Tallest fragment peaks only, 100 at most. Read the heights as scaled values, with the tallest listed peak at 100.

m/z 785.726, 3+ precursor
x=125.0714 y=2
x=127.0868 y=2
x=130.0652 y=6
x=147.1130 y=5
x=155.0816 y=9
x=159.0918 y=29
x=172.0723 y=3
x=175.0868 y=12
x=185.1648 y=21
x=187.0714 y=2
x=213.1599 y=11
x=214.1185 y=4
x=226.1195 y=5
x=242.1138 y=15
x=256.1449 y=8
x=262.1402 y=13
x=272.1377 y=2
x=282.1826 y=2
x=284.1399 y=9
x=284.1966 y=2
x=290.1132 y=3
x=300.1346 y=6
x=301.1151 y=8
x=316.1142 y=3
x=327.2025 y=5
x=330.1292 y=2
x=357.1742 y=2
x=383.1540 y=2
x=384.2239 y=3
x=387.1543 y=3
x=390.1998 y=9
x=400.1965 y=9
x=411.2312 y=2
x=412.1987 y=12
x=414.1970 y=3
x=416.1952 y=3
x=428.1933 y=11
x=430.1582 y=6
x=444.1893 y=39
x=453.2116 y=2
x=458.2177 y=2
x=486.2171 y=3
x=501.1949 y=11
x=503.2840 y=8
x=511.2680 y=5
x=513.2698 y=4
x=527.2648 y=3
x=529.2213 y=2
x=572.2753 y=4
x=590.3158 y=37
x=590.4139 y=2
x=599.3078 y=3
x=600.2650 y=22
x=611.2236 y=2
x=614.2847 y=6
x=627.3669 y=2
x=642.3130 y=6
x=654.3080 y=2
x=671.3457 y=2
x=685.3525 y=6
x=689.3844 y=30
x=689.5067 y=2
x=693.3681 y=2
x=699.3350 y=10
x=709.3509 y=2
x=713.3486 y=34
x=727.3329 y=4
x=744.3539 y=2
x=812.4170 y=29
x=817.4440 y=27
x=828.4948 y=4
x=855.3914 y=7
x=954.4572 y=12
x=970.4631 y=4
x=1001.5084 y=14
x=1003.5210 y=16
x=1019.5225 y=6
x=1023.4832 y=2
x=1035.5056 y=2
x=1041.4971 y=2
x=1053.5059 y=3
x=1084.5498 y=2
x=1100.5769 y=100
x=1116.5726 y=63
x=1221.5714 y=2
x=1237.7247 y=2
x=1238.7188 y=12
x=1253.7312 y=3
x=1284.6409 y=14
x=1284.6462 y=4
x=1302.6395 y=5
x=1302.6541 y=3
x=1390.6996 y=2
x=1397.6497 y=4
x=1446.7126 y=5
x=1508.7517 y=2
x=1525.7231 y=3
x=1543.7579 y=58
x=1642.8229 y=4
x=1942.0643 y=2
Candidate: IVNGEEAVPGSW[Oxidation]PWQVSLQDK
Chance of being right: 0.35
Other contenders: IVNGEEAVPGSWPW[Oxidation]QVSLQDK (0.30); IVNGEEAVPGSWP[Oxidation]WQVSLQDK (0.10)
Measured neutral mass: 2354.156 Da
Ion assignments (first sequence):
| m/z | ion |
|---|---|
| 127.0868 | internal PG-CO |
| 147.1130 | y1 |
| 155.0816 | internal PG |
| 159.0918 | Imm-W |
| 172.0723 | internal NG |
| 185.1648 | a2 |
| 187.0714 | internal GE |
| 213.1599 | b2 |
| 214.1185 | internal VN |
| 242.1138 | internal PGS |
| 256.1449 | internal PW-CO |
| 262.1402 | y2 |
| 272.1377 | internal W[Oxidation]P-CO |
| 284.1399 | internal PW |
| 290.1132 | internal SW[Oxidation] |
| 300.1346 | internal W[Oxidation]P |
| 301.1151 | internal NGE |
| 316.1142 | internal GEE |
| 327.2025 | b3 |
| 330.1292 | internal EEA |
| 384.2239 | b4 |
| 387.1543 | internal GEEA |
| 390.1998 | y3 |
| 412.1987 | internal PWQ |
| 430.1582 | internal NGEE |
| 444.1893 | internal PGSW[Oxidation] |
| 486.2171 | internal W[Oxidation]PW |
| 503.2840 | y4 |
| 511.2680 | internal PWQV |
| 513.2698 | b5 |
| 590.3158 | y5 |
| 642.3130 | b6 |
| 685.3525 | a7 |
| 689.3844 | y6 |
| 713.3486 | b7 |
| 812.4170 | b8 |
| 817.4440 | y7 |
| 1003.5210 | y8 |
| 1035.5056 | b11-H2O |
| 1100.5769 | y9 |
| 1284.6409 | y10-H2O |
| 1302.6541 | y10 |
| 1446.7126 | y12 |
| 1543.7579 | y13 |
| 1642.8229 | y14 |

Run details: The study develops a visible light-driven photocatalytic conversion of tetrazoles into nitrile imines that react with carboxylic acids in water, used to label carboxylic acid residues in proteins. Purified model proteins (bovine serum albumin, aldolase, chymotrypsinogen, glutathione S-transferase) and a control versus probe-treated sample were analysed by mass spectrometry to identify labelled sites. Peptides were generated by digestion with trypsin. Tandem mass spectra were obtained by HCD.